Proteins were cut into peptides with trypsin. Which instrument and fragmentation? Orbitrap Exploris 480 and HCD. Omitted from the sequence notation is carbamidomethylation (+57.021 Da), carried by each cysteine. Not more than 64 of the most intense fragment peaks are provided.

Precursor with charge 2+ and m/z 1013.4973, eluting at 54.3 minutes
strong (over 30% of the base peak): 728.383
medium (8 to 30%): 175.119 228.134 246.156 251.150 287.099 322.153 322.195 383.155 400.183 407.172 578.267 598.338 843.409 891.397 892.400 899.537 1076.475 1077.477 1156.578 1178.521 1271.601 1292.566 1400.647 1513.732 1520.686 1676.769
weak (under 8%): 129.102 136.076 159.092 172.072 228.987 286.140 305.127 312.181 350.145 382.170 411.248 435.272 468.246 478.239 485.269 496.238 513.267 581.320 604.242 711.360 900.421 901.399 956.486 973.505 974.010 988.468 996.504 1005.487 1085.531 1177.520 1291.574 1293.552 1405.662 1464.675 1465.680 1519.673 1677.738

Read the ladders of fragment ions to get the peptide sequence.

The precursor appears at m/z 1013.4973 with charge 2+; its neutral mass is 2024.980 Da.

y fragments, read from the C-terminus, starting with one water and one proton (19.018):
y1 175.119: +156.101 = R
y2 312.181: +137.062 = H
y3 411.248: +99.067 = V
y? 728.383: +317.135 = a gap that could be M + W
y? 843.409: +115.026 = D
y? 956.486: +113.077 = L/I
y? 1085.531: +129.045 = E
y? 1156.578: +71.047 = A
y? 1271.601: +115.023 = D
y? 1400.647: +129.046 = E
y? 1513.732: +113.085 = L/I
From: last y ion; to: whole peptide (MH+); difference: 512.26 = residues not identified by this step

b fragments, read from the N-terminus, starting with one proton (1.007):
b2 228.134: +227.127 = a gap that could be A + R, or L/I + N, or Q + V
b4 400.183: +172.049 = a gap that could be D + G
b5 513.267: +113.084 = L/I

From these steps alone: <227.127><172.049>LLEDAELD<317.135>VHR. Each L may be isoleucine.

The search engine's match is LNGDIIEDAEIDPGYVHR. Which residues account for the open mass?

The gap of 227.127 is LN, calculated 227.127.
The gap of 172.049 is GD, calculated 172.048.
The gap of 317.135 is PGY, calculated 317.138.
Its calculated mass is 2024.980 Da, and the precursor gives 2024.980.

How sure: almost certain
Peak identities: 136.076 immonium Y; 172.072 NG internal; 175.119 y1+; 228.134 b2+; 286.140 GDI internal; 287.099 NGD internal; 312.181 y2+; 382.170 b4-H2O+; 383.155 b4-NH3+; 400.183 b4+; 411.248 y3+; 485.269 a5+; 496.238 b5-NH3+; 513.267 b5+; 711.360 y6-NH3+; 728.383 y6+; 843.409 y7+; 956.486 y8+; 1085.531 y9+; 1156.578 y10+; 1271.601 y11+; 1400.647 y12+; 1513.732 y13+